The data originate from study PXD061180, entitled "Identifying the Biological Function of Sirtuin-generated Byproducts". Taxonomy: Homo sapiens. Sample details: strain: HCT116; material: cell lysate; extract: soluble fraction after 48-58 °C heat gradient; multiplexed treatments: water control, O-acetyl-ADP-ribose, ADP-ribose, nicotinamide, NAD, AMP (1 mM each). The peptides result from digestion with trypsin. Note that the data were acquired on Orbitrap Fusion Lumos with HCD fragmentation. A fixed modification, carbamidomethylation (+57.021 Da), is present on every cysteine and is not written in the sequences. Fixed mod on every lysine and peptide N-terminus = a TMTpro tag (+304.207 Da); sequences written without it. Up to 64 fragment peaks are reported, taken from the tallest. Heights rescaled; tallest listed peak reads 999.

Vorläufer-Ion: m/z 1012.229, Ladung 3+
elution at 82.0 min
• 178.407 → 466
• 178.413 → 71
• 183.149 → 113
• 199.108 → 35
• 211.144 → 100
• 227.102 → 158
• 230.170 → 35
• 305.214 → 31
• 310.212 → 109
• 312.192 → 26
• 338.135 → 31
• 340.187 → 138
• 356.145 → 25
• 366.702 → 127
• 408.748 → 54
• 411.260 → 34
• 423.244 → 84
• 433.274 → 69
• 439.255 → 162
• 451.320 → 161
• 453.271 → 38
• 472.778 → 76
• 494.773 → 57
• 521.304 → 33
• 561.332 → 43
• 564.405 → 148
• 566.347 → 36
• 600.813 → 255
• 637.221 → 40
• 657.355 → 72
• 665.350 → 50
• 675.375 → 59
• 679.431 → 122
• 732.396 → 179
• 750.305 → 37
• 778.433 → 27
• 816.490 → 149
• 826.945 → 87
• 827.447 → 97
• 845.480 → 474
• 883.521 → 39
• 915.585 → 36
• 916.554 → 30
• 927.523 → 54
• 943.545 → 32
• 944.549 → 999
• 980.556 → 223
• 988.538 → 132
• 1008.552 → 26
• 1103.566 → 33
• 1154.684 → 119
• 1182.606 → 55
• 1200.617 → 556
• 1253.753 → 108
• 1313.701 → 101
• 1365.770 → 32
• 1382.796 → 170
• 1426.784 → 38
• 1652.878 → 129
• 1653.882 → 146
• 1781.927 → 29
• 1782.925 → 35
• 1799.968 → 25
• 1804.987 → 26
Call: QQNGIVPIVEPEILPDGDHDLK
Estimated confidence: 99%
Modified residues: only the fixed ones | Formula: C123[13C]14H222N30[15N]4O42 | Theoretical neutral mass: 3033.6632 Da | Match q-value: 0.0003 | Precursor neutral mass: 3033.665 Da
Annotation: y1 +K at 451.320; y2 +L at 564.405; y3 +D at 679.431; y4 +H at 816.490; y4²⁺ at 408.748; y6 +GD at 988.538; y6²⁺ at 494.773; y7 +D at 1103.566; y8 +P at 1200.617; y8²⁺ at 600.813; y9 +L at 1313.701; y9²⁺ at 657.355; y10 +I at 1426.784; y12 +PE at 1652.878; y12²⁺ at 826.945; y13 +E at 1781.927; b1 +Q at 433.274; b2 +Q at 561.332; b3 +N at 675.375; b4 +G at 732.396; b5 +I at 845.480; b6 +V at 944.549; b8 +PI at 1154.684; b9 +V at 1253.753; b10 +E at 1382.796; y8-H2O at 1182.606; b6-NH3 at 927.523; b10-NH3 at 1365.770; a6 at 916.554; PI-CO internal at 183.149; EP-CO internal at 199.108; PI internal at 211.144; EP internal at 227.102; IVP internal at 310.212; EPE-H2O internal at 338.135; PEI internal at 340.187; EPE internal at 356.145; PIVE internal at 439.255; PEIL internal at 453.271; PDGDHD internal at 637.221; PIVEPE internal at 665.350; cleaved tag at 305.214; y12²⁺+i at 827.447; y12+i at 1653.882; y13+i at 1782.925